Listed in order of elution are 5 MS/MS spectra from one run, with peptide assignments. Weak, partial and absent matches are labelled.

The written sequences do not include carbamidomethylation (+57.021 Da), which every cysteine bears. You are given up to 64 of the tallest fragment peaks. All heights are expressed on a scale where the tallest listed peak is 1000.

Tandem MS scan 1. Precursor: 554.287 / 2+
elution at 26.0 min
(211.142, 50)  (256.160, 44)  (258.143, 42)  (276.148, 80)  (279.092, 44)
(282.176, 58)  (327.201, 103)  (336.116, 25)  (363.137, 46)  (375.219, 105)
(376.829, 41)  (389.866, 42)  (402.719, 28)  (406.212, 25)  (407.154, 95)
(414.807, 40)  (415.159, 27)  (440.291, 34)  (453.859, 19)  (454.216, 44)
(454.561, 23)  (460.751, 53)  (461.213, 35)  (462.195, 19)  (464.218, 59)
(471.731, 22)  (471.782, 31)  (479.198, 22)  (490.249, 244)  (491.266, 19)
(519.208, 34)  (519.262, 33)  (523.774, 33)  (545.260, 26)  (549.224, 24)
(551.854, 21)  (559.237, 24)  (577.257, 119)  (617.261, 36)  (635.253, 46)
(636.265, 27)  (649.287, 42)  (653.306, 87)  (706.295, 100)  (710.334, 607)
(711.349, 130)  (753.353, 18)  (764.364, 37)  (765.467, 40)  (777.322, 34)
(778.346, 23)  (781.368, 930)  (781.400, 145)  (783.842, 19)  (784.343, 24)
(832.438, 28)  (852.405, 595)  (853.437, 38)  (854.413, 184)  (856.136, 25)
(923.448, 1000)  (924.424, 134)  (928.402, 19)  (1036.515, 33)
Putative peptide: ALAAAGYDVEK
ID confidence: 0.99
Formula: C49H78N12O17; Calculated monoisotopic mass: 1106.5608 Da; Explained intensity: 64%
Ions assigned:
256.160: b3
258.143: y2-H2O
276.148: y2
327.201: b4
336.116: internal GYD
375.219: y3
407.154: internal AGYD
490.249: y4
653.306: y5
710.334: y6
781.368: y7
852.405: y8
923.448: y9
1036.515: y10

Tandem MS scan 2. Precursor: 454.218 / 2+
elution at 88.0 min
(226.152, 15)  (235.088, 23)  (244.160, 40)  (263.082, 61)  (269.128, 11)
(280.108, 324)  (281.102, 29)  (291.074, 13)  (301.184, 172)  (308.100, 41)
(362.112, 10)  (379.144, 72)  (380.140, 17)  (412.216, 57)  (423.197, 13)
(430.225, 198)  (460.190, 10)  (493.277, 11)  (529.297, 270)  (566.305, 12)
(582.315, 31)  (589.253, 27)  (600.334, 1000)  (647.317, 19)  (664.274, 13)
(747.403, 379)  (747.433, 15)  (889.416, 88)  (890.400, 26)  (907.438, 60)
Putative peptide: FCAVEGPK
ID confidence: 0.45
Could also be: FCVAEGPK, 0.30; none of these, 0.25
Two adjacent residues could be the other way round.
Ions assigned (top candidate):
226.152: y2-H2O
280.108: a2
301.184: y3
379.144: b3
412.216: y4-H2O
430.225: y4
529.297: y5
582.315: y6-H2O
600.334: y6
664.274: b6
907.438: parent

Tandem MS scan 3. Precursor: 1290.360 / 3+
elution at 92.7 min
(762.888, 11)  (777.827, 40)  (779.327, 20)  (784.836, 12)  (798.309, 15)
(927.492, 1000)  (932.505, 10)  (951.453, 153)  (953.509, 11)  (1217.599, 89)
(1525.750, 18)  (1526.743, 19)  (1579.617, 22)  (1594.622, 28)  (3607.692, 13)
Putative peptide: unknown

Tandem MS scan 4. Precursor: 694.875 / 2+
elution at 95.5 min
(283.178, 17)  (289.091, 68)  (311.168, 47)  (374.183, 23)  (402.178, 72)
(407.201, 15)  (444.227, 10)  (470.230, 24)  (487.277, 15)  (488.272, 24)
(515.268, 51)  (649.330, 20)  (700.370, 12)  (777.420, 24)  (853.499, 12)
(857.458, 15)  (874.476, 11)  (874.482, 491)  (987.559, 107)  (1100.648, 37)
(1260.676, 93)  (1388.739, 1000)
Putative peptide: GACLLPKIETMR
ID confidence: 0.99
Formula: C59H105N17O17S2; Calculated monoisotopic mass: 1387.7316 Da; Explained intensity: 93%
Ions assigned:
289.091: b3
374.183: a4
402.178: b4
407.201: y3
515.268: b5
649.330: y5
700.370: internal PKIETM
777.420: y6
853.499: b8
857.458: y7-NH3
874.482: y7
987.559: y8
1100.648: y9
1260.676: y10
1388.739: parent

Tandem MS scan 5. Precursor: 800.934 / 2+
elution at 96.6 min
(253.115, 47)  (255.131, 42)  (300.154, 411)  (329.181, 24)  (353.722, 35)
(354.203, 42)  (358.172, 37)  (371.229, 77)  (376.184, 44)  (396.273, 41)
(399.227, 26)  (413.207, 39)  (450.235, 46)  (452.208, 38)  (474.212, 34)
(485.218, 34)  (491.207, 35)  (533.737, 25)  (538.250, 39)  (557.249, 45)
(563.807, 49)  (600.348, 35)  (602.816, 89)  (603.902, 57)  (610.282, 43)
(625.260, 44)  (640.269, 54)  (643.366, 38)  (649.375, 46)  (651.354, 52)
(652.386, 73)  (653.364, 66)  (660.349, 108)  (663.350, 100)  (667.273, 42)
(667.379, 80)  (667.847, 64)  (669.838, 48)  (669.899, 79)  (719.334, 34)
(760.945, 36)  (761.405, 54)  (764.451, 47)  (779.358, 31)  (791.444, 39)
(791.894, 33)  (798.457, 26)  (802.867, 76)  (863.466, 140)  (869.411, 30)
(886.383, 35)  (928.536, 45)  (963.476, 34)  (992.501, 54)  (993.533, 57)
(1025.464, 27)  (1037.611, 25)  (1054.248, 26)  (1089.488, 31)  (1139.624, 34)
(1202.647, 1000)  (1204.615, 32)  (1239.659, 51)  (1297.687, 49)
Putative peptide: GELVPLETVLDM[Oxidation]LR
ID confidence: 0.90
Formula: C70H121N17O23S; Calculated monoisotopic mass: 1599.8542 Da; Explained intensity: 42%
Ions assigned:
300.154: b3
371.229: a4
399.227: b4
651.354: y11^2+
663.350: y5
863.466: y7
992.501: y8
1202.647: y10

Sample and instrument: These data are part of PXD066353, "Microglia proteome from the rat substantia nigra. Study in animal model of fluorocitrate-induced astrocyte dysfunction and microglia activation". Origin (species): Rattus norvegicus. Conditions of this sample: material: microglia sorted from substantia nigra; extract: tryptic peptides (SP3). The peptides result from digestion with trypsin. Mass spectrometer used: timsTOF Pro 2.